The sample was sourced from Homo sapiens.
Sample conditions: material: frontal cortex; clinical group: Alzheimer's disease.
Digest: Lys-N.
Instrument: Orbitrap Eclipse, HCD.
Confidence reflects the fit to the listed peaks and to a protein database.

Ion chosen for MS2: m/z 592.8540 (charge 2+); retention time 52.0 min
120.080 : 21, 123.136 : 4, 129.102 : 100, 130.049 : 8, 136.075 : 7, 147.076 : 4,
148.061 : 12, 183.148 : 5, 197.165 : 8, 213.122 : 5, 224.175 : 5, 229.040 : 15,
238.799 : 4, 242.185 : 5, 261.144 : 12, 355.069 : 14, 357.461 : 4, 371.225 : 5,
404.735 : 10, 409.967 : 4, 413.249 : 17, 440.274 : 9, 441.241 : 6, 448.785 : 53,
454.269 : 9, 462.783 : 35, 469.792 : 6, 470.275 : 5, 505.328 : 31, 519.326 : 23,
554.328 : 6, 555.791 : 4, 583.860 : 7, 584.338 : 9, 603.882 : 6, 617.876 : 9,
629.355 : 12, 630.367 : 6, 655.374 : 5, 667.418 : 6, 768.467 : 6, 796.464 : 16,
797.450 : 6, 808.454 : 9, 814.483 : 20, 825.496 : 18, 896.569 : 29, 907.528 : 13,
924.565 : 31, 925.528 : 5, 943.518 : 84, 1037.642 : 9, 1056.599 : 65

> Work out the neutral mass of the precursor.
Using (m/z − 1.00728) × 2, the mass is 1183.693 Da.

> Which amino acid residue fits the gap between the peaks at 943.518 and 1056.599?
It works out to 113.081, which fits leucine or isoleucine (L/I) (residue mass 113.084).

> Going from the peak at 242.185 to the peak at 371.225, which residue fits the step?
The gap equals 129.040 and corresponds to glutamate (E), which has a residue mass of 129.043.

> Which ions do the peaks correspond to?
| m/z | ion |
|---|---|
| 148.061 | y1 +E |
| 261.144 | y2 +L |
| 814.483 | y7 |
| 943.518 | y8 +E |
| 1056.599 | y9 +L |
| 242.185 | b2 +KL |
| 371.225 | b3 +E |
| 825.496 | b7 |
| 413.249 | b7 2+ |
| 924.565 | b8 +V |
| 462.783 | b8 2+ |
| 1037.642 | b9 +L |
| 519.326 | b9 2+ |
| 130.049 | y1-H2O |
| 796.464 | y7-H2O |
| 797.450 | y7-NH3 |
| 224.175 | b2-H2O |
| 808.454 | b7-NH3 |
| 404.735 | b7-NH3 2+ |
| 907.528 | b8-NH3 |
| 454.269 | b8-NH3 2+ |
| 896.569 | a8 |
| 584.338 | precursor-NH3 2+ |

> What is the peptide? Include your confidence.
KLEARLNVLE - 99%

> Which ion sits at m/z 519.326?
The signal at m/z 519.326 corresponds to b9 2+, namely the first 9 residues (KLEARLNVL), charge 2+.

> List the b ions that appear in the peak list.
b2, b3, b7, b8 and b9.